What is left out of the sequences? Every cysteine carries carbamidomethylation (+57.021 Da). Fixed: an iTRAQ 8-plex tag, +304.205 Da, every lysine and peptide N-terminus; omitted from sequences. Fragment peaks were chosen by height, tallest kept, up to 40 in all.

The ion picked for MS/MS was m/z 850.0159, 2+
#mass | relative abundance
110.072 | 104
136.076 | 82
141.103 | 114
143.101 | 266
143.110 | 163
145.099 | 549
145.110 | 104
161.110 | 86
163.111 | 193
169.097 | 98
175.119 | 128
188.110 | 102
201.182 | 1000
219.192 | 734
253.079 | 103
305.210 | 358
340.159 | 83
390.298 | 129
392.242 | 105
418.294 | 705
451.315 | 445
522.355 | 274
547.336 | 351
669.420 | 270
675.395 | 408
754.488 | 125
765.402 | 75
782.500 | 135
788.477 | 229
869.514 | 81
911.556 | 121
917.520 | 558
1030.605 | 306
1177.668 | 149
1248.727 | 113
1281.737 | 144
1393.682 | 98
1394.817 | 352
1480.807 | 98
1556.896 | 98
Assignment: IEQLEIFAK
Assignment confidence: near certain
Not ruled out: none
Modifications: only the fixed ones
Monoisotopic mass: 1698.0177 Da
Error: -0.3 ppm
Intensity explained: 46%
Bonds covered: 8 of 8
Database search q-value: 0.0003
Precursor neutral mass: 1698.017 Da
Residues the ladder does not order: none
Peak assignments: {"418.294": "b1", "917.520": "b5", "451.315": "y1", "675.395": "b3", "305.210": "tag ion", "547.336": "b2", "1030.605": "b6", "522.355": "y2", "669.420": "y3", "788.477": "b4", "1177.668": "b7", "1281.737": "y8", "782.500": "y4", "390.298": "a1"}

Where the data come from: Sample species: Penaeus vannamei. Recorded for this sample: material: hepatopancreas; treatment: white spot syndrome virus infection; time: 12 h post infection. Peptides were produced with trypsin as the protease. What were the spectra measured on? Q Exactive HF.